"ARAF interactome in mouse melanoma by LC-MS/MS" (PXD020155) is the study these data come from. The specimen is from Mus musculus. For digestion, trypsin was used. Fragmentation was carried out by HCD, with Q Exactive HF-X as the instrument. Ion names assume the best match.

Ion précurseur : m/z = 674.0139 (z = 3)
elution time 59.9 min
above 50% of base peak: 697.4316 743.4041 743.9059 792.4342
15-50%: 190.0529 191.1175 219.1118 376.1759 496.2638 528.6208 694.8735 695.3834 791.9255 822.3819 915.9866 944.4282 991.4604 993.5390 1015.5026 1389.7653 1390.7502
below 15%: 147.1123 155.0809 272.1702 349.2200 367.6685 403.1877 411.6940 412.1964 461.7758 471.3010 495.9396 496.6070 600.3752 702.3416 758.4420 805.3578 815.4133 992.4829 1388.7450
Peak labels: {"y6": 600.38, "y7 +P": 697.43, "y7 2+": 349.22, "y10 2+ +PGA": 461.78, "y19 2+": 915.99, "b1 +[Acetyl]-M[Oxidation]": 190.05, "b17-H2O 2+": 822.38}
Candidate peptides:
#1 [Acetyl]-M[Oxidation]ESGPRVEPGPGAPAAVLAR: 0.90
Modified residues: acetylation on the N-terminus and oxidation on M1
Elemental formula: C86H142N26O28S
Calculated monoisotopic mass: 2019.0208 Da
Error: -0.4 ppm
Explained intensity: 15%
Taxon: Mus musculus
Precursor neutral mass: 2019.020 Da